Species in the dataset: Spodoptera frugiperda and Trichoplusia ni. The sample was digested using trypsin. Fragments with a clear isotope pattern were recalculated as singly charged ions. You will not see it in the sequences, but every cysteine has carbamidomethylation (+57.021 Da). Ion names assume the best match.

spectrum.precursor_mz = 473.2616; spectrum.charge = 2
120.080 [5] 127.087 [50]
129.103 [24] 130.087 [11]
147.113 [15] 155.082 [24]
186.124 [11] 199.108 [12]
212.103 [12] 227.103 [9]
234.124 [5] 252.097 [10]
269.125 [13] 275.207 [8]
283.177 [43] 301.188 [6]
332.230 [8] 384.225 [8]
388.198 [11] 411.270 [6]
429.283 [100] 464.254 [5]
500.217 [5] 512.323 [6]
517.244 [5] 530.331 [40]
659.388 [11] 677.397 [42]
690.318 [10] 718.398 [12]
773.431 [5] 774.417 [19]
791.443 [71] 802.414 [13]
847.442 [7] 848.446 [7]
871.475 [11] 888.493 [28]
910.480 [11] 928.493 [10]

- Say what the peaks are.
  y1 +K at 147.113, y2 +K at 275.207, y3 +G at 332.230, y4 +P at 429.283, y5 +T at 530.331, y6 +F at 677.397, y7 +N at 791.443, y8 +P at 888.493, b2 +GP at 155.082, b3 +N at 269.125, b5 +FT at 517.244, y1-H2O at 129.103, y1-NH3 at 130.087, y4-H2O at 411.270, y5-H2O at 512.323, y6-H2O at 659.388, y7-H2O at 773.431, y7-NH3 at 774.417, y8-NH3 at 871.475, b3-NH3 at 252.097, b5-NH3 at 500.217, a2 at 127.087, parent-H2O^2 at 464.254, internal GK at 186.124, internal TP at 199.108, internal PN at 212.103, internal PGK at 283.177, internal TPGK at 384.225, Imm-F at 120.080

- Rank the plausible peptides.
  GPNFTPGKK
Certainty: 99%

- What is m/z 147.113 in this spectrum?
  The peak at m/z 147.113 is assigned to y1, which represents the last residue (K), charge 1+.

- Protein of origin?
  Translation elongation factor 2 (LOC118265757, A0A9R0CZA2, Spodoptera frugiperda), residues 417 to 425 (other genes whose proteins hold it: 3).

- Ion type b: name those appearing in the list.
  b2, b3 and b5.

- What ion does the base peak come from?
  The ion y4 gives the peak at m/z 429.283; it corresponds to the last 4 residues (PGKK), charge 1+.